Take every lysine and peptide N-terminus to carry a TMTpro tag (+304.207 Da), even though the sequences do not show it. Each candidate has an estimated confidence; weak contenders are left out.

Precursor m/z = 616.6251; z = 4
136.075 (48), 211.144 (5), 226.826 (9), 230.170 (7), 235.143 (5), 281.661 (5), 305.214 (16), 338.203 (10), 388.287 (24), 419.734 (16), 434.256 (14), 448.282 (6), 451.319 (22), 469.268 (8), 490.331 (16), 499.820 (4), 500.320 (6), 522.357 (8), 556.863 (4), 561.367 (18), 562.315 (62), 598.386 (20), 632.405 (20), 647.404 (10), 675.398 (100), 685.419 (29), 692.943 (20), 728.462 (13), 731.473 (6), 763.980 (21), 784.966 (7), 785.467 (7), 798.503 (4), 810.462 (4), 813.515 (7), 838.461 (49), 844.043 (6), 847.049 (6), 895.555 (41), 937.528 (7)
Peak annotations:
- 451.319: y1
- 598.386: y2
- 685.419: y3
- 798.503: y4
- 895.555: y5
- 448.282: y5^2
- 692.943: y7^2
- 728.462: y8^2
- 763.980: y9^2
- 813.515: y10^2
- 434.256: b1
- 562.315: b2
- 675.398: b3
- 838.461: b4
- 937.528: b5
- 784.966: b9^2
- 647.404: a3
- 810.462: a4
- 211.144: internal-PL
- 490.331: internal-GK
- 561.367: internal-AGK
- 632.405: internal-AAGK
- 136.075: immonium Y
- 305.214: whole tag
- 785.467: b9^2 isotope
Peptide call: EQIYVAAGKPLSFK, 99%
PTMs: only the fixed ones
Chemical formula: C97[13C]21H190N20[15N]6O29
Calculated monoisotopic mass: 2462.4719 Da
Explained intensity: 82%
Protein match: Pyruvate carboxylase (Bd3861, Q6MGR3)
Protein positions: 314-327
Organism: Bdellovibrio bacteriovorus
Observed mass: 2462.471 Da
Stretches of unproven order: G8-K9

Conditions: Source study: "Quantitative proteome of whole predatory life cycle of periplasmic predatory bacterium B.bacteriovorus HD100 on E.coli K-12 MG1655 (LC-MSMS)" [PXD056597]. Species sampled: Bdellovibrio bacteriovorus HD100. Conditions of this sample: strain: HD100 and K-12 MG1655; material: cell pellet; genotype: wild type; medium: Ca/HEPES buffer. Digestion was done with trypsin. Acquisition instrument: Orbitrap Fusion Lumos.